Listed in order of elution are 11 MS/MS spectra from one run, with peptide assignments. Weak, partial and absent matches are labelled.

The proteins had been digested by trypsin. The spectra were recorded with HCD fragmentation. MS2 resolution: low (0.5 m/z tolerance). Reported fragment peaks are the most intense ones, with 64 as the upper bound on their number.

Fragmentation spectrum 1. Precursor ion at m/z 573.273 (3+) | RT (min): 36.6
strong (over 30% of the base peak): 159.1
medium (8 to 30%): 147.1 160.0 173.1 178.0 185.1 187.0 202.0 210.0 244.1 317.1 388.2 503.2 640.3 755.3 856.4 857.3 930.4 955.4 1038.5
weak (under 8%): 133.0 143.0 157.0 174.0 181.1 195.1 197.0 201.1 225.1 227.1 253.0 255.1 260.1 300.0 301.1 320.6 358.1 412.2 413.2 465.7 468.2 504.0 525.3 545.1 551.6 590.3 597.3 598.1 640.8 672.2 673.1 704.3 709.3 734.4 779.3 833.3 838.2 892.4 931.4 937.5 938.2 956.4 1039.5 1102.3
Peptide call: SVNSDLM(+15.99)VTDHN(+0.98)GAIK
Certainty: 95%
Monoisotopic mass: 1716.7989 Da
Matched intensity: 45%
Marked peaks:
159.1	a2
187.0	b2
856.4	y8
955.4	y9
503.2	b5 or y5
147.1	y1
388.2	y4
640.3	y6
755.3	y7
857.3	y8 M+1
956.4	y9 M+1
260.1	y2
709.3	y13++
320.6	y6++

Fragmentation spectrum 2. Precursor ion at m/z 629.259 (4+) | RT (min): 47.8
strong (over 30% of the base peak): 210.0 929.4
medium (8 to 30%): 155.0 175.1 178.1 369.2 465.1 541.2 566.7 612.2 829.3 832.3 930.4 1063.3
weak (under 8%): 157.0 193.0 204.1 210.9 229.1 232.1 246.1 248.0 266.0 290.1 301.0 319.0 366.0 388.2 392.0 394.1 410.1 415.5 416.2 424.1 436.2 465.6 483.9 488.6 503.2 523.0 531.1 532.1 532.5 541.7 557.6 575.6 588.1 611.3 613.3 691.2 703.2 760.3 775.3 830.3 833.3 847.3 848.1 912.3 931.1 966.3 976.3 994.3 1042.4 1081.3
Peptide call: C(+39.99)IHHGDGSFSC(+57.02)AC(+57.02)LPGYAGDGHR
Certainty: 70%
Close rivals: something else 30%
Marked peaks:
929.4	y9
369.2	y3
832.3	y8
829.3	b8-H2O
930.4	y9 M+1
612.2	y6
541.2	y5
465.1	y9++
1063.3	b10-H2O
175.1	y1
775.3	y7
847.3	b8
760.3	b7
394.1	b3
830.3	b8-H2O M+1
833.3	y8 M+1
424.1	b8++
994.3	b9
976.3	b9-H2O
912.3	y9-NH3
613.3	y6 M+1
229.1	a2
1081.3	b10
588.1	b5
1042.4	y10
703.2	b6

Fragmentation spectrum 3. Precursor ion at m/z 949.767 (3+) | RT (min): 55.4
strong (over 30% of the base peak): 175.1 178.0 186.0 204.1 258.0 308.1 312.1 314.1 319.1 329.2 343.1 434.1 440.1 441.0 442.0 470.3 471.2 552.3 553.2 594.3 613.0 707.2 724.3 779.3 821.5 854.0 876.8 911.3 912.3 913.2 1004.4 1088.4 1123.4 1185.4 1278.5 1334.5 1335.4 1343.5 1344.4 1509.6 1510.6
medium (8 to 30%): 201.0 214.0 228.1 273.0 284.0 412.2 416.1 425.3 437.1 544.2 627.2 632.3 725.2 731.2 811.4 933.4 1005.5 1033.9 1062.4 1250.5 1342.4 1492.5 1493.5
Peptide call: no reliable match

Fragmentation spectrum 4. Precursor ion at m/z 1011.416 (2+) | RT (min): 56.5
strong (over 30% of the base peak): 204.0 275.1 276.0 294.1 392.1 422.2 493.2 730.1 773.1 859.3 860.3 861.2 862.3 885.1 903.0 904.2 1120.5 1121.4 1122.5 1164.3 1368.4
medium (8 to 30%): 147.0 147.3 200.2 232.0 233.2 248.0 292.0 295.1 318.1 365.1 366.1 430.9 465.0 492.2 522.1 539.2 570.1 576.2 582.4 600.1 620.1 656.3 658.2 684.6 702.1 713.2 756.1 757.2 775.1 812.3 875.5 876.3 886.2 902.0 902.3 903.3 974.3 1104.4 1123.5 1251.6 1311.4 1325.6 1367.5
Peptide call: (+43.01)-C(+57.02)AC(+57.02)SNHEPYFGYAGAFK
Certainty: 80%
Close rivals: something else 20%
Marked peaks:
1120.5	y10
1121.4	y10 M+1
493.2	y5
860.3	y8
275.1	b2
294.1	y2
204.0	b1
861.2	y8 M+1
422.2	y4
773.1	b6
885.1	b7-NH3
756.1	b6-NH3
365.1	y3
902.3	b7
886.2	b7-NH3 M+1
656.3	y6
147.0	y1
713.2	y7
430.9	y8++
522.1	b4

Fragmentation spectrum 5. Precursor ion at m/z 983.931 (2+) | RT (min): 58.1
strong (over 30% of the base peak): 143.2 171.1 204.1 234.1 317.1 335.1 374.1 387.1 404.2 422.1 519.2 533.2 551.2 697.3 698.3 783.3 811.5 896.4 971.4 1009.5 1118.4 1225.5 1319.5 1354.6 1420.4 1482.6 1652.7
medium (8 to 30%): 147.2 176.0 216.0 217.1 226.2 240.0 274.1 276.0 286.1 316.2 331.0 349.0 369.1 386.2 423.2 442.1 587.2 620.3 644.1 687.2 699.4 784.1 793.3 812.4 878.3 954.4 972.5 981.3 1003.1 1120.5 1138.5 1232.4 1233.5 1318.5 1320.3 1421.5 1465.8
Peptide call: AVTDC(+57.02)TSNFC(+57.02)LFQ(+0.98)STSK
Certainty: 98%
Monoisotopic mass: 1965.8448 Da
Matched intensity: 51%
Marked peaks:
422.1	y4
171.1	b2
698.3	y6
971.4	y8
811.5	y7
1420.4	y12
1118.4	y9
1319.5	y11
387.1	b4
234.1	y2
551.2	y5
335.1	y3
404.2	y4-H2O
533.2	y5-H2O
519.2	a5
812.4	y7 M+1
972.5	y8 M+1
369.1	b4-H2O
1232.4	y10
217.1	y2-NH3
620.3	a6
699.4	y6 M+1
793.3	y7-H2O
1233.5	y10 M+1
147.2	y1
216.0	y2-H2O
423.2	y4 M+1
1421.5	y12 M+1
954.4	y8-NH3

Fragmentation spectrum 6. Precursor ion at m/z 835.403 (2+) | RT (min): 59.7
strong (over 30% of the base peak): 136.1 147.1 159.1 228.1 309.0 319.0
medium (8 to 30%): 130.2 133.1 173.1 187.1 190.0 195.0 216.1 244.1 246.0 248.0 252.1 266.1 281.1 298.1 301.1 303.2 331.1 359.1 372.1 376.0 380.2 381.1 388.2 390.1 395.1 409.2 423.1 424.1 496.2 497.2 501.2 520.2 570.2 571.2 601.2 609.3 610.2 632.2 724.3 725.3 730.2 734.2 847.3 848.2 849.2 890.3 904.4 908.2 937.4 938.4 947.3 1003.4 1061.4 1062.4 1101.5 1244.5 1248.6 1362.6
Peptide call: (+43.01)-AGHNFYNVDLSYVK
Certainty: 65%
Close rivals: something else 35%
Marked peaks:
136.1	imm(Y)
147.1	y1
228.1	y2-H2O
309.0	b3
423.1	b4
570.2	b5
246.0	y2
496.2	y4
281.1	a3
609.3	y5
409.2	y3
724.3	y6
1061.4	b9
847.3	b7
937.4	y8
424.1	b4 M+1
395.1	a4
1244.5	b11-NH3

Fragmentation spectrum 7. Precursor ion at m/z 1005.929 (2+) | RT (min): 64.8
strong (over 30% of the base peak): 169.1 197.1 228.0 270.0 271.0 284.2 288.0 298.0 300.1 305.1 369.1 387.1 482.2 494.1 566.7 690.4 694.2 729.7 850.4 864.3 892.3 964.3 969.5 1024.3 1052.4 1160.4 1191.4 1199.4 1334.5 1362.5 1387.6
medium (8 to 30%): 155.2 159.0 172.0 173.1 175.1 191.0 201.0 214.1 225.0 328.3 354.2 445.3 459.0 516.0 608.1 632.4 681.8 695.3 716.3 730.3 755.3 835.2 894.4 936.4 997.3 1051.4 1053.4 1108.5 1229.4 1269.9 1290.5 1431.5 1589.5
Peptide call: SDPVGDLAHC(+57.02)FYSGTVNGD
Certainty: 90%
Monoisotopic mass: 2009.8425 Da
Matched intensity: 26%
Marked peaks:
1052.4	b10
305.1	y3
1199.4	b11
1362.5	b12
288.0	y3-NH3
892.3	b9
300.1	b3
387.1	y4-NH3
173.1	y2-H2O
1053.4	b10 M+1
175.1	a2
681.8	b12++
191.0	y2
755.3	b8
1431.5	b13-H2O
1589.5	b15-H2O

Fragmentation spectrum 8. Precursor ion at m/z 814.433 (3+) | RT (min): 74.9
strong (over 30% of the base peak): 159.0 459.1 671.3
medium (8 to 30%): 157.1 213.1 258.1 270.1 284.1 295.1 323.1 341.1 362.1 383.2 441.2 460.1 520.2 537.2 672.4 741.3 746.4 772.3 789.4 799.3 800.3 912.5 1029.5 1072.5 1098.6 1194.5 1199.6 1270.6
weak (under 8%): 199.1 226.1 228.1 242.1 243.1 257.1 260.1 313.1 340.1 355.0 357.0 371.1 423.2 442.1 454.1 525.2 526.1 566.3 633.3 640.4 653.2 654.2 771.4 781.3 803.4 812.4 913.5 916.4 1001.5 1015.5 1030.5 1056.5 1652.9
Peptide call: (+43.01)-LLNNKYPDAVATWLKPDPSQK
Certainty: 90%
Monoisotopic mass: 2440.2751 Da
Matched intensity: 60%
Marked peaks:
459.1	y4
671.3	y6
159.0	imm(W)
799.3	y7
157.1	b1
912.5	y8
460.1	y4 M+1
258.1	y2-NH3
270.1	b2
441.2	y4-H2O
1098.6	y9
772.3	b6-NH3
1072.5	b9
1270.6	y11
789.4	b6
362.1	y3
1199.6	y10
537.2	b9++
1029.5	y18++
800.3	y7 M+1
913.5	y8 M+1
771.4	b6-H2O
257.1	y2-H2O
654.2	y6-NH3
1001.5	b8
242.1	a2
1652.9	y15
781.3	y7-H2O

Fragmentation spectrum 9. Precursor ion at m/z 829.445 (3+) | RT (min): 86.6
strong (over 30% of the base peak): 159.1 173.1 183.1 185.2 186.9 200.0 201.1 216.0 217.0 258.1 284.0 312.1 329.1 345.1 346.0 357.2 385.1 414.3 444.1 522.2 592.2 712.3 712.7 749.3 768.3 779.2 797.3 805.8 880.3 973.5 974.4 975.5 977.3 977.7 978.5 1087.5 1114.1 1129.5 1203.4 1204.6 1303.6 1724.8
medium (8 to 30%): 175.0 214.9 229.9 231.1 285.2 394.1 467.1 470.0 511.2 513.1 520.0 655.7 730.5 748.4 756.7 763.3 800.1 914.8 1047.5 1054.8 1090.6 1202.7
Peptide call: (+43.01)-DVVLTQTPLSLSVIPGGTASISC(+57.02)K
Certainty: 40%
Close rivals: something else 60%
Marked peaks:
977.3	y10
258.1	b2
357.2	b3
159.1	b1
329.1	a3
880.3	y9
748.4	y7-H2O
470.0	b4
394.1	y3
1047.5	b21++
1090.6	y11

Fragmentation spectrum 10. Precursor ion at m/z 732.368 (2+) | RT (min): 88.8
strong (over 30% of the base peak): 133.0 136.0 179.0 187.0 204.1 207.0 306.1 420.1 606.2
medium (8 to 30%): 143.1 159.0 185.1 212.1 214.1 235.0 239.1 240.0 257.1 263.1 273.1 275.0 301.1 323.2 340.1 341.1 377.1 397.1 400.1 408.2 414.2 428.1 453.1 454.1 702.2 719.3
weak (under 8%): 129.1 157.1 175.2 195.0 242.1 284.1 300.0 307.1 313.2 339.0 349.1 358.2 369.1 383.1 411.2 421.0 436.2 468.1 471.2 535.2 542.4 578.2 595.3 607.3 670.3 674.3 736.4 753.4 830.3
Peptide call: (+43.01)-YVNWIQQTIAAN
Certainty: 90%
Monoisotopic mass: 1462.7205 Da
Matched intensity: 57%
Marked peaks:
133.0	y1
207.0	b1
179.0	a1
606.2	b4
420.1	b3
136.0	imm(Y)
204.1	y2
187.0	y2-NH3
306.1	b2
257.1	y3-H2O
159.0	imm(W)
275.0	y3
719.3	b5
702.2	b5-NH3
578.2	a4
471.2	y5-H2O
607.3	b4 M+1
421.0	b3 M+1
830.3	b6-NH3

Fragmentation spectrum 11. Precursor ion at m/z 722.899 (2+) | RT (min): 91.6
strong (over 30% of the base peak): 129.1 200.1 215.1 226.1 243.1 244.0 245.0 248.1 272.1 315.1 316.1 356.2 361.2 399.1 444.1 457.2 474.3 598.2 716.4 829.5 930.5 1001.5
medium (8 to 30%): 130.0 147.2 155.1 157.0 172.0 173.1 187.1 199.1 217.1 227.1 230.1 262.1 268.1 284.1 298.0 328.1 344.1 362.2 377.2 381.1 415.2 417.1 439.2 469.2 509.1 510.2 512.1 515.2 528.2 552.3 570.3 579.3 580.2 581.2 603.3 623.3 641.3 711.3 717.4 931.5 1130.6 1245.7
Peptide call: (+43.01)-GVDEATIIEILTK
Certainty: 90%
Monoisotopic mass: 1443.7821 Da
Matched intensity: 48%
Marked peaks:
315.1	b3
361.2	y3
716.4	y6
444.1	b4
200.1	b2
248.1	y2
474.3	y4
930.5	y8
129.1	y1-H2O
598.2	b6-H2O
1001.5	y9
829.5	y7
147.2	y1
603.3	y5
1245.7	y11
344.1	y3-NH3
362.2	y3 M+1
711.3	b7-H2O
717.4	y6 M+1
931.5	y8 M+1
1130.6	y10
623.3	y11++
515.2	b5
230.1	y2-H2O
172.0	a2
415.2	y7++